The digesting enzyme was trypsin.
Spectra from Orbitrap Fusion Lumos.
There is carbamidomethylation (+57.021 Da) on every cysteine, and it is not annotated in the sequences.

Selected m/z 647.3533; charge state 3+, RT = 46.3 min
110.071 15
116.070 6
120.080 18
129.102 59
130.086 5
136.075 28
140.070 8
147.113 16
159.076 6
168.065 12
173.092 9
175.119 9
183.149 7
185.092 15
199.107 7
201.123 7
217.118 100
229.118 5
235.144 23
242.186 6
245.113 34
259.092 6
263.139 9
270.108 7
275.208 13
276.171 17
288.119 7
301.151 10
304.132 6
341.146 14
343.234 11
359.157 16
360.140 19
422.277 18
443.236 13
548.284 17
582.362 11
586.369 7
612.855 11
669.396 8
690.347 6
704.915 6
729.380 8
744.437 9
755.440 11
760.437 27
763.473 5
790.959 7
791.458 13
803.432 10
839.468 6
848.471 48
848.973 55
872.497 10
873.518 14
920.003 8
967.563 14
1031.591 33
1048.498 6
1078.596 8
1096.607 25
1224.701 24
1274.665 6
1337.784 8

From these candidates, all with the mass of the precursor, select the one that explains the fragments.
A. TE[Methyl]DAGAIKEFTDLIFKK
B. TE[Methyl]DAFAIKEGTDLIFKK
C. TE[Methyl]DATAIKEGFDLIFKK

Option C, TE[Methyl]DATAIKEGFDLIFKK.

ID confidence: 0.90
Peak identities:
147.11 → y1
275.21 → y2
422.28 → y3
763.47 → y6
967.56 → y8
1096.61 → y9
1224.70 → y10
612.86 → y10^2
1337.78 → y11
669.40 → y11^2
704.92 → y12^2
755.44 → y13^2
790.96 → y14^2
848.47 → y15^2
920.00 → y16^2
245.11 → b2
360.14 → b3
129.10 → y1-H2O
130.09 → y1-NH3
1078.60 → y9-H2O
839.47 → y15-H2O^2
217.12 → a2
173.09 → int AT
201.12 → int DL-CO
229.12 → int DL
242.19 → int IK
259.09 → int E[Methyl]D
270.11 → int DAT-H2O
276.17 → int FK
288.12 → int DAT
359.16 → int DATA
120.08 → imm. F
848.97 → y15^2 isotope